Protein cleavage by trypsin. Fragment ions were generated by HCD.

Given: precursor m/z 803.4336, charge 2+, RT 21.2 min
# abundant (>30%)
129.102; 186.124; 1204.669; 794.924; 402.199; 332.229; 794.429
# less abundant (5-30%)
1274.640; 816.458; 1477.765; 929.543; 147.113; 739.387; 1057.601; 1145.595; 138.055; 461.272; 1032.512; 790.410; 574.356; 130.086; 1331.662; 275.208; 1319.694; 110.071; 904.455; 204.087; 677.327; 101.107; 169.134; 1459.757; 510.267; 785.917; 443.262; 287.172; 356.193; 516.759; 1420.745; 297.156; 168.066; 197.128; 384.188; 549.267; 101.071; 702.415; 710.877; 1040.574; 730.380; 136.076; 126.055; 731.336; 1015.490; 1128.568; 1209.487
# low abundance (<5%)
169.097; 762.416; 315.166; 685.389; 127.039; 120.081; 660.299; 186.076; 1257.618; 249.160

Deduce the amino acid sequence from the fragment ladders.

Precursor m/z = 803.4336, charge = 2+, neutral mass = 1604.853 Da.

y ions: C-terminus first, starting mass water plus a proton (19.018):
y1 147.113: +128.095 = K
y2 275.208: +128.095 = K
y3 332.229: +57.021 = G
y4 461.272: +129.043 = E
y5 574.356: +113.084 = L/I
y6 702.415: +128.059 = Q
y7 816.458: +114.043 = N
y8 929.543: +113.085 = L/I
y9 1057.601: +128.058 = Q
y10 1204.669: +147.068 = F
y11 1319.694: +115.025 = D
y12 1420.745: +101.051 = T
y13 1477.765: +57.020 = G
From the last y ion up to MH+: 128.09 = K

b series, N-terminal residue first, counted from a proton (1.007):
b2 186.124: +185.117 = a gap consistent with G + K
b3 287.172: +101.048 = T
b4 402.199: +115.027 = D
b5 549.267: +147.068 = F
b6 677.327: +128.060 = Q
b7 790.410: +113.083 = L/I
b8 904.455: +114.045 = N
b9 1032.512: +128.057 = Q
b10 1145.595: +113.083 = L/I
b11 1274.640: +129.045 = E
b12 1331.662: +57.022 = G
b13 1459.757: +128.095 = K
The whole peptide (MH+ - H2O) lies 128.09 above the last b ion, matching K

The matched peptide reads KGTDFQLNQLEGKK and has a calculated mass of 1604.852 Da. Caveat: nothing in these steps tells L from I.

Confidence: 0.99
Explained peaks: imm Q = 101.071; a1+ = 101.107; imm F = 120.081; y1-H2O+ = 129.102; y1-NH3+ = 130.086; y1+ = 147.113; b2-NH3+ = 169.097; b2+ = 186.124; y2+ = 275.208; b3+ = 287.172; EGK-H2O internal = 297.156; EGK internal = 315.166; y3+ = 332.229; QLN internal = 356.193; b4-H2O+ = 384.188; b4+ = 402.199; y4-H2O+ = 443.262; y4+ = 461.272; b9++ = 516.759; b5+ = 549.267; y5+ = 574.356; b6-NH3+ = 660.299; b6+ = 677.327; y6-NH3+ = 685.389; y6+ = 702.415; y12++ = 710.877; b13++ = 730.380; y13++ = 739.387; a7+ = 762.416; b7+ = 790.410; p-H2O++ = 794.429; p-NH3++ = 794.924; y7+ = 816.458; b8+ = 904.455; y8+ = 929.543; b9-NH3+ = 1015.490; b9+ = 1032.512; y9-NH3+ = 1040.574; y9+ = 1057.601; b10-NH3+ = 1128.568; b10+ = 1145.595; y10+ = 1204.669; b11-NH3+ = 1257.618; b11+ = 1274.640; y11+ = 1319.694; b12+ = 1331.662; y12+ = 1420.745; b13+ = 1459.757; y13+ = 1477.765